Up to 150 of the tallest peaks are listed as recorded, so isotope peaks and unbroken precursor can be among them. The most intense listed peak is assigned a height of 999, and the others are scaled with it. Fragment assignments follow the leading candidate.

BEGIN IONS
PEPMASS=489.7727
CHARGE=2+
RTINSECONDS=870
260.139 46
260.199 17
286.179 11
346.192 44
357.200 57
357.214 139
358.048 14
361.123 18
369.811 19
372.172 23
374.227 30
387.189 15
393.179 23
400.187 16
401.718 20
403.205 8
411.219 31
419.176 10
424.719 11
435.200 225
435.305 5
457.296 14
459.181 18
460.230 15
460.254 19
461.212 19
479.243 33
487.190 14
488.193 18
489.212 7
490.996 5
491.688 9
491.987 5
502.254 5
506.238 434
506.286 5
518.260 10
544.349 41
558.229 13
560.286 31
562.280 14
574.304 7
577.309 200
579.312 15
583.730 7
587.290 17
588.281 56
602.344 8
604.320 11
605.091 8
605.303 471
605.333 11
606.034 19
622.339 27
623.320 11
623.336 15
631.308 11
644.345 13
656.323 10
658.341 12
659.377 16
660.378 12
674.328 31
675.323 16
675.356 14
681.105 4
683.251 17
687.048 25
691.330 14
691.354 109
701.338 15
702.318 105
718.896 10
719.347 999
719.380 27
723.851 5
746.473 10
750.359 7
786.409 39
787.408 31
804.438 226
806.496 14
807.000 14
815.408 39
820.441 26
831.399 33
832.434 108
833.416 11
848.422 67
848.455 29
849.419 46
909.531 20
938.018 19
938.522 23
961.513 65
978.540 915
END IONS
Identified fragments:
260.199 y2
357.214 y3-NH3
400.187 int DAVN
403.205 y7-NH3^2
435.200 b3
506.238 b4
544.349 y5
577.309 a5
587.290 b5-H2O
588.281 b5-NH3
605.303 b5
659.377 y6
660.378 y6 M+1
691.354 a6
701.338 b6-H2O
702.318 b6-NH3
719.347 b6
804.438 y7-H2O
815.408 b7-NH3
832.434 b7
978.540 precursor
Likeliest peptide: RYDAVNIK, almost certain, 99%
PTMs: none; Molecular formula: C43H71N13O13; Neutral mass: 977.531 Da

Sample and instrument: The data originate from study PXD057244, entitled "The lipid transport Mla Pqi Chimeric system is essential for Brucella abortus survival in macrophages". The sample material stems from Brucella abortus. Experimental condition: material: cell lysate; extract: Strep-tag affinity pull-down of MpcA (MagStrep XT beads). Enzyme used for proteolysis: trypsin. Source instrument: timsTOF Pro.